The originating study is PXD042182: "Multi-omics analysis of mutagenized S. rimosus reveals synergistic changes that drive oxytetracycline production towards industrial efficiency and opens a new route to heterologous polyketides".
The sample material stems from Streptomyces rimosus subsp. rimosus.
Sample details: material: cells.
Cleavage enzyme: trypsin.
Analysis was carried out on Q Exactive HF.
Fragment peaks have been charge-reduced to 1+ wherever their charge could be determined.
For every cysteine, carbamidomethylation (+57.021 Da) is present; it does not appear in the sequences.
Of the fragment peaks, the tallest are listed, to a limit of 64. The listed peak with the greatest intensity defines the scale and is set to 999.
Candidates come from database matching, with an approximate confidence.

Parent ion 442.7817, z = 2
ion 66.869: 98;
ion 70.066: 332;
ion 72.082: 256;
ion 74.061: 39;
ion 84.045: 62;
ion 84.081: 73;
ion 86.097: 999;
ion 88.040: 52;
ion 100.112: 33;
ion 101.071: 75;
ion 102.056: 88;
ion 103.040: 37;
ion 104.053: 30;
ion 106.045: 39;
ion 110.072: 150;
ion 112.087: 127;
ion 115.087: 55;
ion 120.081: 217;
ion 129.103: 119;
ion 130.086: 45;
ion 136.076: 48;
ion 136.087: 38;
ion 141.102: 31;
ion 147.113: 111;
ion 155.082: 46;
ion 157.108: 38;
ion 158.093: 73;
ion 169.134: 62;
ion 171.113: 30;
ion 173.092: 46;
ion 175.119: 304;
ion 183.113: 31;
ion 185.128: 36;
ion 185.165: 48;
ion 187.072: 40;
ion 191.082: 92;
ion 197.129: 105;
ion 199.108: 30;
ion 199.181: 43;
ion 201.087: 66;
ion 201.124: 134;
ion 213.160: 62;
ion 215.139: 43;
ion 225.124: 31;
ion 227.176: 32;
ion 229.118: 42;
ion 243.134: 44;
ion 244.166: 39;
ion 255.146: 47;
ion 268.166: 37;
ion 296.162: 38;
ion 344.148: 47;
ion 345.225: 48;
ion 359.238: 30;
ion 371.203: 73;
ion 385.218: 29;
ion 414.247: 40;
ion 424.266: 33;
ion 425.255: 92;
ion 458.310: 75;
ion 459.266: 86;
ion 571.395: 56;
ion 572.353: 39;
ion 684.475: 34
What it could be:
* EALLVLAR (prob. 0.98)
Elemental formula: C40H73N11O11
Theoretical neutral mass: 883.5491 Da
Error: -0.3 ppm
Explained intensity: 42%
Protein match: HTH cro/C1-type domain-containing protein (SRIMR7_17420, A0ABY3Z350)
Neutral mass: 883.549 Da
Matched peaks: 72.082 (imm V); 84.045 (imm E-H2O); 86.097 (imm L/I); 102.056 (a1); 112.087 (imm R-NH3); 157.108 (y1-H2O); 158.093 (y1-NH3); 173.092 (a2); 175.119 (y1); 201.087 (b2); 296.162 (b3-H2O); 359.238 (y3); 458.310 (y4); 571.395 (y5); 684.475 (y6)